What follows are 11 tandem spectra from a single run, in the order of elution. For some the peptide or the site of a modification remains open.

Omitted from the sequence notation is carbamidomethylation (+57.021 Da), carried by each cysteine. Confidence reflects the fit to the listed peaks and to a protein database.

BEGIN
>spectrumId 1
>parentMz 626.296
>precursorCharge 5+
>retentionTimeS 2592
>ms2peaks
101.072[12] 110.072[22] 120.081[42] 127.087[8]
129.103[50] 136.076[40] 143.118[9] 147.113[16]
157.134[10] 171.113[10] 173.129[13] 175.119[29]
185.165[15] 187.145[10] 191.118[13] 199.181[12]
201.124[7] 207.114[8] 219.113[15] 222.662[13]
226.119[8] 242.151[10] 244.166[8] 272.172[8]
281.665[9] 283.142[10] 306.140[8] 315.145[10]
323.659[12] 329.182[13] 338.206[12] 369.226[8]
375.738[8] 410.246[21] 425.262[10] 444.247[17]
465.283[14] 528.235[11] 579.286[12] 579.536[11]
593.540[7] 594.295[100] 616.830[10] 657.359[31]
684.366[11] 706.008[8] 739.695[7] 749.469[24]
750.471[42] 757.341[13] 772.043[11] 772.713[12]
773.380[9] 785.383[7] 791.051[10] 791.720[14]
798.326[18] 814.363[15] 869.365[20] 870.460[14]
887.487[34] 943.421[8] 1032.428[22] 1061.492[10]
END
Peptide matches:
1) CRPNTQGPTCSEPARDHYLPDLHHLR	very likely, 90%
Molecular formula: C131H203N45O41S2; Taxon: Homo sapiens
Assignments: {"imm Q": 101.072, "imm H": 110.072, "imm Y": 136.076, "y1": 175.119, "y4^2": 281.665, "internal QGP": 283.142, "b5-18^2": 306.140, "b5^2": 315.145, "y5^2": 338.206, "y3": 425.262, "y7^2": 444.247, "b4": 528.235, "y25^5": 594.295, "y17^3": 706.008, "y18^3": 739.695, "b6": 757.341, "y19^3": 772.043, "y20^3": 791.051, "b7": 814.363, "y14^2": 870.460, "y7": 887.487}

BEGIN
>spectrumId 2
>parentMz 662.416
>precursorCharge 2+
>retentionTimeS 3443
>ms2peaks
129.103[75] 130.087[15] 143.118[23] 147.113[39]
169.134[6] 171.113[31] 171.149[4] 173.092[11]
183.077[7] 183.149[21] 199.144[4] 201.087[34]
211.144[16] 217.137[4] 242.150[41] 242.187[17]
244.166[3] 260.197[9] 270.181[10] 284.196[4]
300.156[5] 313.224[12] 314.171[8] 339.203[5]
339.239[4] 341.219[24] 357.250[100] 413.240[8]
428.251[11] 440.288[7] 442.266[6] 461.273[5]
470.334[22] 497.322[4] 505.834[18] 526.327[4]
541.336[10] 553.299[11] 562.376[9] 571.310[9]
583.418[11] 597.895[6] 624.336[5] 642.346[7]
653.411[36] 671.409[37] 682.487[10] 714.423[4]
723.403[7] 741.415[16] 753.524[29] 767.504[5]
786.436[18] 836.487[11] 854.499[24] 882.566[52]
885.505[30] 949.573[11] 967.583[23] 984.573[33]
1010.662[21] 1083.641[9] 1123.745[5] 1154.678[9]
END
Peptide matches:
1) EALKEAVILPIK	near certain, 99%
Molecular formula: C62H110N14O17
Assignments: {"y1-18": 129.103, "y1-17": 130.087, "internal AV-28": 143.118, "y1": 147.113, "internal AV": 171.113, "a2": 173.092, "b2-18": 183.077, "internal LP-28": 183.149, "b2": 201.087, "internal LP": 211.144, "y2-18": 242.187, "y2": 260.197, "internal AVI": 284.196, "internal EAV": 300.156, "internal ALK": 313.224, "b3": 314.171, "y3-18": 339.239, "y3": 357.250, "internal EAVI": 413.240, "internal KEAV": 428.251, "b4": 442.266, "y4": 470.334, "y9-17^2": 497.322, "y9^2": 505.834, "b5-18": 553.299, "y10^2": 562.376, "b5": 571.310, "y5": 583.418, "y11^2": 597.895, "b6-18": 624.336, "b6": 642.346, "precursor-18^2": 653.411, "y6": 682.487, "b7-18": 723.403, "b7": 741.415, "y7": 753.524, "b8-18": 836.487, "b8": 854.499, "y8": 882.566, "b9-18": 949.573, "b9": 967.583, "y9": 1010.662, "y10": 1123.745}

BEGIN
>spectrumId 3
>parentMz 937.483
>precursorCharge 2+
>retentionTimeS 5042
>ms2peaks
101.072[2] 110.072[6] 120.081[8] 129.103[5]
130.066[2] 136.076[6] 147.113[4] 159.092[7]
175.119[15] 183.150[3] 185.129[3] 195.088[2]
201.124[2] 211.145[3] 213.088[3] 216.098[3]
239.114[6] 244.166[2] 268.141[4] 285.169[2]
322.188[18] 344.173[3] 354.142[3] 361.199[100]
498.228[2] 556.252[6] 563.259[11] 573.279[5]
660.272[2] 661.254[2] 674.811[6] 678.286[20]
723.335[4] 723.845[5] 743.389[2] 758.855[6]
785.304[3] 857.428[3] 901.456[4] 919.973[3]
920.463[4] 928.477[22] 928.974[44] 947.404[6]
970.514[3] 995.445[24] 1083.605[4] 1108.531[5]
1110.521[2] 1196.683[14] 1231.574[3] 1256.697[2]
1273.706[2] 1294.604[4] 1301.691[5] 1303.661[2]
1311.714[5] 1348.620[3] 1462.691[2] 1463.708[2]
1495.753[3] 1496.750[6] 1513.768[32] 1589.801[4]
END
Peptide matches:
1) QRYDDILINGLPDWR	near certain, 99%
Molecular formula: C84H128N24O25; Taxon: Homo sapiens
Assignments: {"a1": 101.072, "imm Y": 136.076, "imm W": 159.092, "y1": 175.119, "internal LP-28": 183.150, "internal LP": 211.145, "internal PD": 213.088, "b2-17": 268.141, "b2": 285.169, "y2-17": 344.173, "y2": 361.199, "y4-17": 556.252, "b4": 563.259, "y4": 573.279, "b5-18": 660.272, "b5-17": 661.254, "b5": 678.286, "y6": 743.389, "y7": 857.428, "precursor-18^2": 928.477, "precursor-17^2": 928.974, "y8": 970.514, "y9": 1083.605, "y10": 1196.683, "b11": 1301.691, "y11": 1311.714, "b13-18": 1495.753, "b13-17": 1496.750, "b13": 1513.768, "y13": 1589.801}

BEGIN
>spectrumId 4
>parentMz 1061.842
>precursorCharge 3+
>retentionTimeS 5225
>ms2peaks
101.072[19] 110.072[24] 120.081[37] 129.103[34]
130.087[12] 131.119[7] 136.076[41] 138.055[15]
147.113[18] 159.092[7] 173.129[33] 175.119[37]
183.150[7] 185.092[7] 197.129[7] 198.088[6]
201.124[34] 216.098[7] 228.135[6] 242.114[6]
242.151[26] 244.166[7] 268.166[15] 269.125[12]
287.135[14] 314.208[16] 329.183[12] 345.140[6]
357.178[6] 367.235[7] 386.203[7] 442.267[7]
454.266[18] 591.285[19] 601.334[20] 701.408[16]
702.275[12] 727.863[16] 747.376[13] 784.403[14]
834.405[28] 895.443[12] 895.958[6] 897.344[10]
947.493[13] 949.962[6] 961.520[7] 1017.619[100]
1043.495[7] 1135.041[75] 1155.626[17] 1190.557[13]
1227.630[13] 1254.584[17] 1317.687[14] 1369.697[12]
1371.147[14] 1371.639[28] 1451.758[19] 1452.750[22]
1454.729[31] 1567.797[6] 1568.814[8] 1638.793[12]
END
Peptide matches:
1) SLLQSEQQPSWTDDLPLCHLSGVGSASNR isolated at M+1	likely, 75%
2) SLLQSEQ[Deamidated]QPSWTDDLPLCHLSGVGSASNR	long shot, 5%
3) SLLQSEQQ[Deamidated]PSWTDDLPLCHLSGVGSASNR	long shot, 5%
Taxon: Homo sapiens
Assignments, taking the likeliest candidate: {"imm Q": 101.072, "imm H": 110.072, "imm W": 159.092, "a2": 173.129, "y1": 175.119, "internal GSA-18": 198.088, "b2": 201.124, "internal GSA": 216.098, "b3": 314.208, "internal LQS": 329.183, "internal QSE": 345.140, "b4": 442.267, "y6": 591.285, "internal PSWTDD": 702.275, "y14^2": 727.863, "y8": 747.376, "y15^2": 784.403, "y9": 834.405, "y10": 947.493, "y18^2": 949.962, "y21^2": 1135.041, "y22-17^2": 1190.557, "y23-17^2": 1254.584, "y25^2": 1371.147, "y25^2 isotope": 1371.639, "y14": 1454.729, "y15": 1567.797}

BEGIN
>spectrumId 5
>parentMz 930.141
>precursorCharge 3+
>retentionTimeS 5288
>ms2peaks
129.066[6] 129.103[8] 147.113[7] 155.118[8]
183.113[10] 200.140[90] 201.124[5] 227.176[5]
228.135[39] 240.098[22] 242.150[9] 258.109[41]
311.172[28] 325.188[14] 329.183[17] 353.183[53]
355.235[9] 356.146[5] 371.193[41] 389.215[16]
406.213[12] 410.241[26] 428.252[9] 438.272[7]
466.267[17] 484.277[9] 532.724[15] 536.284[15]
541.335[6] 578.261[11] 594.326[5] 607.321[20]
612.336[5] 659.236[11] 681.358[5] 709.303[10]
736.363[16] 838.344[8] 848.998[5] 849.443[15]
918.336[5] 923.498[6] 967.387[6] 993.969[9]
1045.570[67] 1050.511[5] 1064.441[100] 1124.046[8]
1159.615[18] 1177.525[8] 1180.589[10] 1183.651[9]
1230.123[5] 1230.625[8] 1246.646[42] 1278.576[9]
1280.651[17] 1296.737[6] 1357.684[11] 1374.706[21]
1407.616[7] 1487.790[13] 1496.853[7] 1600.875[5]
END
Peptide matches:
1) NITVLFLHSNKLETLPEEMGDMQK isolated at M+1	very likely, 90%
Molecular formula: C122H199N31O39S2; Taxon: Homo sapiens
Assignments: {"y1-18": 129.103, "y1": 147.113, "internal TV-18": 183.113, "a2": 200.140, "internal TV": 201.124, "b2": 228.135, "b3-18": 311.172, "b3": 329.183, "internal PEE": 356.146, "y3": 406.213, "b4-18": 410.241, "b4": 428.252, "y9^2": 532.724, "b5": 541.335, "y5": 578.261, "internal PEEMGD": 659.236, "y6": 709.303, "y7": 838.344, "y8": 967.387, "y17^2": 993.969, "y18^2": 1050.511, "y9": 1064.441, "y19^2": 1124.046, "y10": 1177.525, "y20^2": 1180.589, "y21^2": 1230.123, "y21^2 isotope": 1230.625, "y11": 1278.576, "y22^2": 1280.651, "y12": 1407.616}

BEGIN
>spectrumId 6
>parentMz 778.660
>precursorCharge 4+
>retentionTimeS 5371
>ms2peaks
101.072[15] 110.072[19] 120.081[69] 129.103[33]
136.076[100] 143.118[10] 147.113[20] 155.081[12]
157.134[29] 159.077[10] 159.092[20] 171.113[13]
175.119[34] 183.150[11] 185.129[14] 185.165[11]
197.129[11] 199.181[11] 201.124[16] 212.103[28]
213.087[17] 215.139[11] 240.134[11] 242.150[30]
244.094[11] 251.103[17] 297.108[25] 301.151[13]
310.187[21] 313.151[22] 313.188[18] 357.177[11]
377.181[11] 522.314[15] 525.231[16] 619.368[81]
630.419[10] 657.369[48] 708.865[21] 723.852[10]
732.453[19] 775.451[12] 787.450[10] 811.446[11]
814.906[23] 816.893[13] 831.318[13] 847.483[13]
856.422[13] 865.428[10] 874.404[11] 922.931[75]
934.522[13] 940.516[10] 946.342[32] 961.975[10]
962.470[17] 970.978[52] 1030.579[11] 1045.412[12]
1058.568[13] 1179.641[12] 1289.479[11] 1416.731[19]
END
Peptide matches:
1) GTSLQSTILGVIPNTPDPASDAQDLPPLHR isolated at M+1	very likely, 90%
Molecular formula: C135H220N38O46; Taxon: Homo sapiens
Assignments: {"imm Q": 101.072, "imm H": 110.072, "b2": 159.077, "y1": 175.119, "y5^2": 310.187, "internal PNT": 313.151, "internal QDL": 357.177, "y4": 522.314, "internal PNTPD": 525.231, "y5": 619.368, "y13^2": 708.865, "y6": 732.453, "y15^2": 814.906, "y7": 847.483, "y16-18^2": 856.422, "y16^2": 865.428, "b10-18": 940.516, "y18-18^2": 961.975, "y18-17^2": 962.470, "y18^2": 970.978, "y13": 1416.731}

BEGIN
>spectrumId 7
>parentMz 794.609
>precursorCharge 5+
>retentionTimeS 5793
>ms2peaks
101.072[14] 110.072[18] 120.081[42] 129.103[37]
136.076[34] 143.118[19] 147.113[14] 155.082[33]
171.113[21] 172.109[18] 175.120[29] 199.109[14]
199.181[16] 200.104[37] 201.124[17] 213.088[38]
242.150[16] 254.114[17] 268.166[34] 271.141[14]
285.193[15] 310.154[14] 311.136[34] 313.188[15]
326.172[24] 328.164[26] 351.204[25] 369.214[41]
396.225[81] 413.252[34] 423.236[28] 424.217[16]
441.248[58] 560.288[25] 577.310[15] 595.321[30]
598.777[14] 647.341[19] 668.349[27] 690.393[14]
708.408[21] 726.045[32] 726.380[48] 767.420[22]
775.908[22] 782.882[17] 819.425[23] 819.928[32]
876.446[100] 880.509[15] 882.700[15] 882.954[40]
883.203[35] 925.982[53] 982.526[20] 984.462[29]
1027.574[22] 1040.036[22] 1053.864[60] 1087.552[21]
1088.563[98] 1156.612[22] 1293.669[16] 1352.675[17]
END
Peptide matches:
1) QAAGIPGITPTEEKDGNLPDIVNSGSLHEFLVNLHER isolated at M+1	very likely, 85%
Molecular formula: C173H275N49O58; Taxon: Homo sapiens
Assignments: {"a1": 101.072, "imm H": 110.072, "imm F": 120.081, "internal GI-28": 143.118, "internal PG": 155.082, "internal GI": 171.113, "a2": 172.109, "y1": 175.120, "internal TP": 199.109, "b2": 200.104, "internal SL": 201.124, "internal PD": 213.088, "internal AGI": 242.150, "b3-17": 254.114, "internal GIP": 268.166, "b3": 271.141, "b4-18": 310.154, "b4-17": 311.136, "internal AAGI": 313.188, "internal LPD": 326.172, "b4": 328.164, "internal PGIT": 369.214, "a5": 413.252, "b5-18": 423.236, "b5-17": 424.217, "b5": 441.248, "b7-18": 577.310, "b7": 595.321, "y10^2": 647.341, "y5": 668.349, "b8-18": 690.393, "b8": 708.408, "y19^3": 726.045, "y19^3 isotope": 726.380, "y6": 767.420, "y13^2": 775.908, "y14^2": 819.425, "y14^2 isotope": 819.928, "y15^2": 876.446, "y7": 880.509, "y16^2": 925.982, "y17^2": 982.526, "y8": 1027.574, "y18^2": 1040.036, "y28^3": 1053.864, "y29^3": 1087.552, "y19^2": 1088.563, "y9": 1156.612, "y10": 1293.669}

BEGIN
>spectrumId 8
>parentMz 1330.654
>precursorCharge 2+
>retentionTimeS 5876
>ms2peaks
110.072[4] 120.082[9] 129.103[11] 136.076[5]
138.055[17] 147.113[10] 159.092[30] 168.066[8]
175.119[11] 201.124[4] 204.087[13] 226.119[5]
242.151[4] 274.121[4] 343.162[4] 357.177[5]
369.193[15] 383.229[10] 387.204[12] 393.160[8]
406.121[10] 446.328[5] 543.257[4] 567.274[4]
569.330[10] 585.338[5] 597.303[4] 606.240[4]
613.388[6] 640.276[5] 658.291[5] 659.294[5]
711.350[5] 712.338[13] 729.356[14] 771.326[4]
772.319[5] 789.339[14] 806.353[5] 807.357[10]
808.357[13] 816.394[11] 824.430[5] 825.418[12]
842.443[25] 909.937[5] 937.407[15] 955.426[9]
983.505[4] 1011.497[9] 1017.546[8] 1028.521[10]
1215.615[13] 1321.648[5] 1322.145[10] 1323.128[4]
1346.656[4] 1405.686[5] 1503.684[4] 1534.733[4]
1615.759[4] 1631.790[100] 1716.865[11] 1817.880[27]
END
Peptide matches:
1) LSWVENLWPEECVFERPNVQK isolated at M+1	very likely, 90%
Molecular formula: C121H179N31O35S; Taxon: Homo sapiens
Assignments: {"imm F": 120.082, "y1-18": 129.103, "y1": 147.113, "imm W": 159.092, "b2": 201.124, "internal SW": 274.121, "internal VEN": 343.162, "internal ENL": 357.177, "b3-18": 369.193, "b3": 387.204, "internal ENLW": 543.257, "y5": 585.338, "b5-18": 597.303, "b6-18": 711.350, "b6-17": 712.338, "b6": 729.356, "y13^2": 816.394, "b7-18": 824.430, "b7-17": 825.418, "b7": 842.443, "b8-17": 1011.497, "y8": 1017.546, "b8": 1028.521, "precursor-17^2": 1321.648, "precursor-17^2 isotope": 1322.145, "y11": 1405.686, "y12": 1534.733, "y13": 1631.790, "y14": 1817.880}

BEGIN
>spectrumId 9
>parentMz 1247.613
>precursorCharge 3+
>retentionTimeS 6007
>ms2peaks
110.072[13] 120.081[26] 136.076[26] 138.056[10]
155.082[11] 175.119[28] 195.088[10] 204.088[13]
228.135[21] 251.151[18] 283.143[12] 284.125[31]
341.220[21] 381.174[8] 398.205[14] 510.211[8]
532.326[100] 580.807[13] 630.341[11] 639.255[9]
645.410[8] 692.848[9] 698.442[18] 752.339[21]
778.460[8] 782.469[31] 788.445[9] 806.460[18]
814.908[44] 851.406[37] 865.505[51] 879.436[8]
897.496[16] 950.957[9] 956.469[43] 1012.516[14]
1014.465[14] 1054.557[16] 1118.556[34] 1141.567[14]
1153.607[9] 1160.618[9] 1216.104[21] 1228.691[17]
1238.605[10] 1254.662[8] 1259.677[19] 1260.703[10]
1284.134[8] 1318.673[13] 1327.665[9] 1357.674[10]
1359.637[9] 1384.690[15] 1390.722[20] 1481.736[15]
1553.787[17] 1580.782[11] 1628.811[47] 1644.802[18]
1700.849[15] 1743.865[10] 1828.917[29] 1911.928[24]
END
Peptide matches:
1) LNLLQSHPQEVMYFQPGEPFGSVEDDHIPFLR isolated at M+1	very likely, 90%
Molecular formula: C171H251N43O50S; Taxon: Homo sapiens
Assignments: {"imm H": 110.072, "imm F": 120.081, "imm Y": 136.076, "internal PG": 155.082, "y1": 175.119, "b2": 228.135, "internal HI": 251.151, "internal QPG": 283.143, "internal PGE": 284.125, "b3": 341.220, "y4": 532.326, "b10^2": 580.807, "b11^2": 630.341, "y5": 645.410, "y12^2": 692.848, "a7": 778.460, "y6": 782.469, "b7-18": 788.445, "b7": 806.460, "y14^2": 814.908, "y15^2": 879.436, "y7": 897.496, "y17^2": 956.469, "y8": 1012.516, "y9": 1141.567, "b10": 1160.618, "b11": 1259.677, "y11": 1327.665, "y12": 1384.690, "b12": 1390.722, "b13": 1553.787, "y14": 1628.811, "b14": 1700.849, "b15": 1828.917, "y17": 1911.928}

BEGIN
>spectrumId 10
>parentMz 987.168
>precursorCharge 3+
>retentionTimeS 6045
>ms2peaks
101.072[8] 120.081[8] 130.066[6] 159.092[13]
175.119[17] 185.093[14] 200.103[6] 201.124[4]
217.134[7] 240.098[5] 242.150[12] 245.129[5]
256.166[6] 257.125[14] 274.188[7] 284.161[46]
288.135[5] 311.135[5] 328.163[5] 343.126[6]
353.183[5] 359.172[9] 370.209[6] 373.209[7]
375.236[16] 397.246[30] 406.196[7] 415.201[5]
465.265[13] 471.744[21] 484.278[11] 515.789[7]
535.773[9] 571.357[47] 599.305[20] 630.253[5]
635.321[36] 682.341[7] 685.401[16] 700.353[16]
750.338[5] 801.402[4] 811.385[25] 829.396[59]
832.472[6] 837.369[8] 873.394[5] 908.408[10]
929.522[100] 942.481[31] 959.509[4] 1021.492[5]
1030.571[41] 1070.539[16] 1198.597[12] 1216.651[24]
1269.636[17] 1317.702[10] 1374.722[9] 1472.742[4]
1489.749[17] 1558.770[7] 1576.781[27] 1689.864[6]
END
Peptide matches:
1) [Acetyl]-SGVISDTELQQALSNGTWTPFNPVTVR	very likely, 90%
Molecular formula: C130H203N35O44; Taxon: Homo sapiens
Assignments: {"imm Q": 101.072, "imm F": 120.081, "imm W": 159.092, "y1": 175.119, "y2": 274.188, "internal QQA": 328.163, "internal PFN": 359.172, "internal LQQ": 370.209, "y3": 375.236, "internal PVTV": 397.246, "y8^2": 465.265, "y9^2": 515.789, "y5": 571.357, "y6": 685.401, "y7": 832.472, "y8": 929.522, "y9": 1030.571, "y10": 1216.651, "y11": 1317.702, "y12": 1374.722, "y14-17": 1558.770}

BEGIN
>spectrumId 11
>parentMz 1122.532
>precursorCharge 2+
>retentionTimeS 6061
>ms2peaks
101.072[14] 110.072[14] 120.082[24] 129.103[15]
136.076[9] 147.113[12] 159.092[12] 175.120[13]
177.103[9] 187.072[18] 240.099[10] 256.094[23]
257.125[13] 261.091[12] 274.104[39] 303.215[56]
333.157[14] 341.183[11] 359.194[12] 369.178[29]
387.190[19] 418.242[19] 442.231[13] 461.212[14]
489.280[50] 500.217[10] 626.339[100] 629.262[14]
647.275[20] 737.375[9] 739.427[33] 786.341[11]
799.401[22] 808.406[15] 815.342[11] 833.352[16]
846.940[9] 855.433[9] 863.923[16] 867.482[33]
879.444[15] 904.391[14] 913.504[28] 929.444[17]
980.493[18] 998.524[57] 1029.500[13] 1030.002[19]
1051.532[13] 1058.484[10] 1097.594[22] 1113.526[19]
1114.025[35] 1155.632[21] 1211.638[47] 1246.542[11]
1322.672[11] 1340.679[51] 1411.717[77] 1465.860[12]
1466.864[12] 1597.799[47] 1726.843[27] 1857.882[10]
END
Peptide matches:
1) GESLMEWAENVMQIHADRK	near certain, 99%
Molecular formula: C95H150N28O31S2; Taxon: Homo sapiens
Assignments: {"imm Q": 101.072, "imm H": 110.072, "y1-18": 129.103, "y1": 147.113, "imm W": 159.092, "b2": 187.072, "b3-18": 256.094, "internal ME": 261.091, "b3": 274.104, "y2": 303.215, "a4": 359.194, "b4-18": 369.178, "b4": 387.190, "y3": 418.242, "y4": 489.280, "b5-18": 500.217, "y5": 626.339, "b6-18": 629.262, "b6": 647.275, "y6": 739.427, "y13^2": 799.401, "b7-18": 815.342, "b7": 833.352, "y14^2": 863.923, "y7": 867.482, "b8": 904.391, "y15^2": 929.444, "y8": 998.524, "y17^2": 1029.500, "y17^2 isotope": 1030.002, "y9": 1097.594, "precursor-18^2": 1113.526, "precursor-17^2": 1114.025, "y10": 1211.638, "b11": 1246.542, "y11-18": 1322.672, "y11": 1340.679, "y12": 1411.717, "y13": 1597.799, "y14": 1726.843, "y15": 1857.882}

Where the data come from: Species sampled: Homo sapiens. Experimental condition: material: bladder tissue; method: LC-MS/MS, Q Exactive HF. Proteins were cut into peptides with trypsin. Note that fragmentation was by HCD.